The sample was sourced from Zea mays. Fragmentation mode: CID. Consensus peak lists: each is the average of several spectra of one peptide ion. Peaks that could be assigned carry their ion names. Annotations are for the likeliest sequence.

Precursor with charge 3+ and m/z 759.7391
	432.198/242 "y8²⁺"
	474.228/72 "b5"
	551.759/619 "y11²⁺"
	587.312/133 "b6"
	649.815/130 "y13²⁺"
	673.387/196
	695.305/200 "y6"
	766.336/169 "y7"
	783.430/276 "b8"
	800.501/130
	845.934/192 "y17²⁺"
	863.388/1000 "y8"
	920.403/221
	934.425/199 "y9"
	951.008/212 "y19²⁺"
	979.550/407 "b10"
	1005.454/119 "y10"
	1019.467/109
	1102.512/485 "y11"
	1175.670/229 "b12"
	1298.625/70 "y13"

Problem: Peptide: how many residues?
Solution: Length: 23 residues.

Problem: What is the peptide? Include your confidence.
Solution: AAAYPLPVPVPVPAAPAGGDYQR
Probability correct: 0.99

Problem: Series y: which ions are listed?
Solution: y6, y7, y8, y9, y10, y11, y13, y17 and y19.

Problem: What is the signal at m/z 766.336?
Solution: That peak, m/z 766.336, is y7: the last 7 residues (AGGDYQR), charge 1+.

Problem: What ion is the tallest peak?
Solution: The peak at m/z 863.388 comes from y8, that is, the last 8 residues (PAGGDYQR), charge 1+.

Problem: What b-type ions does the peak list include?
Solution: b5, b6, b8, b10 and b12.